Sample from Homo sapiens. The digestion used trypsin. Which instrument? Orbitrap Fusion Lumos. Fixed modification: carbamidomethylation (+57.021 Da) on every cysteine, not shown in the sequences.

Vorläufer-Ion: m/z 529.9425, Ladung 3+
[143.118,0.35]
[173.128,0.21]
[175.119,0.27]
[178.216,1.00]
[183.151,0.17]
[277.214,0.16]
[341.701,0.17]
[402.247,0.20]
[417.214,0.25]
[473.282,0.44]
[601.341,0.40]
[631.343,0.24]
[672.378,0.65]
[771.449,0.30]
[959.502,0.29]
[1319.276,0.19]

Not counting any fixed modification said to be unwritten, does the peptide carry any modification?
No modifications to list.

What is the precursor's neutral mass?
Using (m/z − 1.00728) × 3, the mass is 1586.806 Da.

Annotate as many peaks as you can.
y1 175.12; y3 402.25; y4 473.28; y5 601.34; y6 672.38; y7 771.45; y9 959.50; a2 143.12

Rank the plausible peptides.
GLEESLGMVAQALNR (very strong)

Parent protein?
Esterase OVCA2 (OVCA2, Q8WZ82), residues 94 to 108.